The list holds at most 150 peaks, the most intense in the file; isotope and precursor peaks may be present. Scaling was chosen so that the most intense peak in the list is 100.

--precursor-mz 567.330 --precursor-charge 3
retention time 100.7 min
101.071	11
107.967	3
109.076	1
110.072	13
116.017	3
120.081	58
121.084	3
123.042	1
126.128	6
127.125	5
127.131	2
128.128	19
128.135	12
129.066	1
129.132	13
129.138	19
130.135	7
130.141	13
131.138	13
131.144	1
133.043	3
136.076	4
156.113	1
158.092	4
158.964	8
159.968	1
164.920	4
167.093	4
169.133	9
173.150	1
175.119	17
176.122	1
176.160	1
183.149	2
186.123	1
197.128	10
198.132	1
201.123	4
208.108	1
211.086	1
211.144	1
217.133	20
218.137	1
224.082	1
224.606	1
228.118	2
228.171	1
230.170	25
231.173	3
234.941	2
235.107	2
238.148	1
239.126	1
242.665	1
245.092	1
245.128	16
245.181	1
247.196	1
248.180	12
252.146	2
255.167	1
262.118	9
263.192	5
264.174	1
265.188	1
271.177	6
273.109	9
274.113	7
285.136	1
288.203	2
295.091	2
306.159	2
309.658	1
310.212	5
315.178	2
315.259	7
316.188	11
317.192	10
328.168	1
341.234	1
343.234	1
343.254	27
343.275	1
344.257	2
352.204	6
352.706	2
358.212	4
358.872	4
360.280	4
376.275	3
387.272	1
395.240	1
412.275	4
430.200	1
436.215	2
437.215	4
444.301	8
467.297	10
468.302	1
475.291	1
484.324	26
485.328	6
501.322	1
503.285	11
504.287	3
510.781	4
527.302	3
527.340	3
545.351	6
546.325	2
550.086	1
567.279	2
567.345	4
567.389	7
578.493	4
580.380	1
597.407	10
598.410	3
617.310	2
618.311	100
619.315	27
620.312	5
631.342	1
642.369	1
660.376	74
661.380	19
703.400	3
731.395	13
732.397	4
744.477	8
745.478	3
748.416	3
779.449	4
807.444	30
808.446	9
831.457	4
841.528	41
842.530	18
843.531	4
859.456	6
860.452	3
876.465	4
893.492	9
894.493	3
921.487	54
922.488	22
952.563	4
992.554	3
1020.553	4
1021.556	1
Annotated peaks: 175.12 y1 +R, 288.20 y2 +L, 387.27 y3 +V, 484.32 y4 +P, 242.67 y4²⁺, 597.41 y5 +L, 744.48 y6 +F, 841.53 y7 +P, 343.25 b1 +[+229.1629]-L, 503.29 b2 +C[+57.0215], 618.31 b3 +D, 731.40 b4 +I, 859.46 b5 +Q, 158.09 y1-NH3, 271.18 y2-NH3, 467.30 y4-NH3, 580.38 y5-NH3, 952.56 y8-NH3, 315.26 a1, 475.29 a2, 703.40 a4, 831.46 a5, 169.13 int(PV-CO), 183.15 int(LP-CO), 197.13 int(PV), 211.14 int(LP), 217.13 int(PF-CO), 245.13 int(PF), 310.21 int(LPV), 358.21 int(PFL), 101.07 imm(Q), 120.08 imm(F), 133.04 imm(C(cam)), 230.17 whole tag, 126.13 reporter, 127.13 reporter, 127.13 reporter, 128.13 reporter, 128.14 reporter, 129.13 reporter, 129.14 reporter, 130.14 reporter, 130.14 reporter, 131.14 reporter, 131.14 reporter, 121.08 imm(F) 13C, 176.12 y1 13C, 198.13 int(PV) 13C, 218.14 int(PF-CO) 13C, 231.17 whole tag 13C, 344.26 b1 13C, 468.30 y4-NH3 13C, 485.33 y4 13C, 504.29 b2 13C, 598.41 y5 13C, 619.32 b3 13C, 620.31 b3 13C2, 732.40 b4 13C, 745.48 y6 13C, 842.53 y7 13C, 843.53 y7 13C2, 860.45 b5 13C
Proposed sequence: [+229.1629]-LC[+57.0215]DIQPFLPVLR
Chance of being right: 0.99
Elemental formula: C76[13C]4H131N18[15N]O19S
Theoretical neutral mass: 1698.9694 Da
Residues the ladder does not order: none

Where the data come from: Material from Mus musculus was analysed. Cleavage enzyme: trypsin. Recorded with HCD fragmentation (instrument: Q Exactive Plus).